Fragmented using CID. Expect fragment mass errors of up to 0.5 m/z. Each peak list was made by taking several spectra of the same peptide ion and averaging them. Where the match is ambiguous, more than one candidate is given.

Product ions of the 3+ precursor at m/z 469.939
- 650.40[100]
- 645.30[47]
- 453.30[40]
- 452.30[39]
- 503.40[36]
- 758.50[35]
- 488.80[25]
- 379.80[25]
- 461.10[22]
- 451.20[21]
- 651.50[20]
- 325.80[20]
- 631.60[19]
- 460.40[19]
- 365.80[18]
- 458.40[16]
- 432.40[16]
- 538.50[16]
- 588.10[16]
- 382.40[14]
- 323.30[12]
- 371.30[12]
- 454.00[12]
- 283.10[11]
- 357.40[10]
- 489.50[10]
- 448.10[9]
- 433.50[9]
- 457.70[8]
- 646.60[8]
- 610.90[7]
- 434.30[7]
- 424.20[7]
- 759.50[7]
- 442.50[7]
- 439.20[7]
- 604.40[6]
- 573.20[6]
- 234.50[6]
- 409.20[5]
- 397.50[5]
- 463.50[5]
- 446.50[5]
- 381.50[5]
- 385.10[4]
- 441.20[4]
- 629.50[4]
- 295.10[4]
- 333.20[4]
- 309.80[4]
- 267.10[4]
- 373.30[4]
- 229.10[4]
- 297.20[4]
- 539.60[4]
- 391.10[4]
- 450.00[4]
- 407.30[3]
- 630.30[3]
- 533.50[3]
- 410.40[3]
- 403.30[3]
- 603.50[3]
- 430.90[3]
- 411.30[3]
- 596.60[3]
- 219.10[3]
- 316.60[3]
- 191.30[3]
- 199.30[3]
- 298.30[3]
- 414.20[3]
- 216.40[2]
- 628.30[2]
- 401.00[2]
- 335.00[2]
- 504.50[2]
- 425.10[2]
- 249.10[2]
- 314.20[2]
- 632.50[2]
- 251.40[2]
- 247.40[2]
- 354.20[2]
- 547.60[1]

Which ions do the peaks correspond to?
333.20 y3+ | 432.40 y4+ | 503.40 y5+ | 650.40 y6+ | 325.80 y6++ | 382.40 y7++ | 460.40 b4+ | 645.30 b6+ | 323.30 b6++ | 758.50 b7+ | 379.80 b7++ | 453.30 b8++ | 488.80 b9++ | 538.50 b10++ | 588.10 b11++ | 631.60 b12++ or y12-H2O++ | 504.50 y5+ 13C | 651.50 y6+ 13C | 759.50 b7+ 13C

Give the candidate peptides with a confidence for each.
KAM(ox)LNALFAVVSK 0.99

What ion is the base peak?
Ion: y6+. m/z: 650.40. Corresponds to the last 6 residues (FAVVSK), charge 1+.

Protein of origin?
eIF-2-alpha kinase activator gcn1 (gcn1, Q10105), residues 2382 to 2394.

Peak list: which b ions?
b4, b6, b7, b8, b9, b10 and b11.

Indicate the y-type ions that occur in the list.
y3, y4, y5, y6 and y7.